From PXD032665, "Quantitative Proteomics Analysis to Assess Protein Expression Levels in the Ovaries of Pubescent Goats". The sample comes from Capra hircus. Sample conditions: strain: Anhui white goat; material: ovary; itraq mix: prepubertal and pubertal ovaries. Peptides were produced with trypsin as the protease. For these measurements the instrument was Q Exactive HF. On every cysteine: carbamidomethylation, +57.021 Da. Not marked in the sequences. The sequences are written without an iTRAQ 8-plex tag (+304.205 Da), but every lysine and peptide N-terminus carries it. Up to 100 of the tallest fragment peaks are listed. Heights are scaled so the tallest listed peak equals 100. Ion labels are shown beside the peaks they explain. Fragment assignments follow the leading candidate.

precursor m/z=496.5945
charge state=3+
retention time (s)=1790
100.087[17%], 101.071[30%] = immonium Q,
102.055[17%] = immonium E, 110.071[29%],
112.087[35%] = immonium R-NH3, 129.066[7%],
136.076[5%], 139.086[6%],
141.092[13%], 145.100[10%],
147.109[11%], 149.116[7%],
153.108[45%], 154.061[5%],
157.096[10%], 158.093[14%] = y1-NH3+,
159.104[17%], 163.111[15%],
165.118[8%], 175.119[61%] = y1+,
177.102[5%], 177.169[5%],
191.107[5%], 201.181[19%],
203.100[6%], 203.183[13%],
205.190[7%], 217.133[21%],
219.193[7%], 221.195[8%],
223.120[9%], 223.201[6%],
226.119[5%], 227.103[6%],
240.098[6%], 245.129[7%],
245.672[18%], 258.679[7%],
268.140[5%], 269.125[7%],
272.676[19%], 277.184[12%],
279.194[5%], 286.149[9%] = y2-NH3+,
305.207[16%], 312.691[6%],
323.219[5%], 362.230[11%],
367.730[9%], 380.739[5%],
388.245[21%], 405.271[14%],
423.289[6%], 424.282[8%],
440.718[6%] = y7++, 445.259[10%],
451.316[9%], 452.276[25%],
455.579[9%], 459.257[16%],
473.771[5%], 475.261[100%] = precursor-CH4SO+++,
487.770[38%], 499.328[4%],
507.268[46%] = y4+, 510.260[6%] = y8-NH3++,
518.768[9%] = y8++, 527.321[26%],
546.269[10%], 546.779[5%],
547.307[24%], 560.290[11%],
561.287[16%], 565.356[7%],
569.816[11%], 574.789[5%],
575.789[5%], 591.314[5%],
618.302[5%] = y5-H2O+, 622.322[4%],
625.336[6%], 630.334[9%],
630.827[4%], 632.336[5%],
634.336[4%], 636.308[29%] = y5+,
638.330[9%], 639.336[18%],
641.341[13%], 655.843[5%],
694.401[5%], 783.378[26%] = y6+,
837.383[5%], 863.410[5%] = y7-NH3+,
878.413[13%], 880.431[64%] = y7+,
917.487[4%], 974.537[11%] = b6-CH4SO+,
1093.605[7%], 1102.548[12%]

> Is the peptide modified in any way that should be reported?
Yes, it carries oxidation on M1.

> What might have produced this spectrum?
M(+15.99)RPFEGFQR, probability 0.99

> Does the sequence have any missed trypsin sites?
None were missed.

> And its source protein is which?
Heteroous nuclear ribonucleoprotein U like 1 (HNRNPUL1, A0A452EQB5), residues 496 to 504; it is shared, with other genes numbering 1.

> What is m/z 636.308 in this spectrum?
You are looking at y5+ at m/z 636.308, which corresponds to the last 5 residues (EGFQR), charge 1+.

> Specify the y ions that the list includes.
y1, y4, y5, y6, y7 and y8.